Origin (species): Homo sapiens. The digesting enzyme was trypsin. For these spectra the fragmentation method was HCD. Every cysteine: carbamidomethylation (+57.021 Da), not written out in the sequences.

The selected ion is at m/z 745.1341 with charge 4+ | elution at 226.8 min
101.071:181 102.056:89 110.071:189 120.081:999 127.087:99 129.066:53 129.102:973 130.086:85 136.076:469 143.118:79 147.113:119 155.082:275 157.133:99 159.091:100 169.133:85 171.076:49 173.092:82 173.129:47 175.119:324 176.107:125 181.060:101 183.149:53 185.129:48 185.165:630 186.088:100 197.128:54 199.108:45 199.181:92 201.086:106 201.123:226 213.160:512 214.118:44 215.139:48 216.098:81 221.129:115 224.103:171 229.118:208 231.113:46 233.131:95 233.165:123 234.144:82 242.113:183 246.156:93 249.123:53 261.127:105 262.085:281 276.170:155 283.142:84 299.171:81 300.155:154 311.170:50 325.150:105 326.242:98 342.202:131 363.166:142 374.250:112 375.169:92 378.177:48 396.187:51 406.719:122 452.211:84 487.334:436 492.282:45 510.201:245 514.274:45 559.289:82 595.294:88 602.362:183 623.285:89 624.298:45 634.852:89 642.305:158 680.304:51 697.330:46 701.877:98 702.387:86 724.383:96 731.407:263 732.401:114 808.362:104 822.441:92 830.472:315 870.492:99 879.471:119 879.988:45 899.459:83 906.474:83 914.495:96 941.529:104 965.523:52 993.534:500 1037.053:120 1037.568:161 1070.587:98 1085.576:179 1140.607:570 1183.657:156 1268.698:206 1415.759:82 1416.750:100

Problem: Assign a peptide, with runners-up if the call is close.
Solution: FTNM[+15.9949]LGQPGSTALDLFKFYVEDLKAR
Chance of being right: 99%

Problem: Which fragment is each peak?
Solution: 120.081 = immonium F | 1140.607 = y9 | 993.534 = y8 | 136.076 = immonium Y | 487.334 = y4 | 175.119 = y1 | 830.472 = y7 | 731.407 = y6 | 510.201 = b4 | 1268.698 = y10 | 602.362 = y5 | 242.113 = internal PGS | 101.071 = immonium Q | 1085.576 = y19(2+) | 224.103 = internal PGS-H2O | 300.155 = internal ALD | 363.166 = b3 | 342.202 = internal LDL | 1037.053 = y18(2+) | 221.129 = a2 | 374.250 = y3 | 808.362 = b7 | 1416.750 = y11+i | 914.495 = y15(2+) | 246.156 = y2 | 822.441 = y13(2+) | 375.169 = internal NM[+15.9949]L | 634.852 = y10(2+) | 102.056 = immonium E | 623.285 = b5 | 595.294 = a5 | 1415.759 = y11 | 559.289 = b5-CH4SO | 299.171 = internal LGQ | 249.123 = b2 | 680.304 = b6 | 231.113 = b2-H2O

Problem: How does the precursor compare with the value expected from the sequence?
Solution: Theoretical m/z = 745.1337, thus error = +0.6 ppm.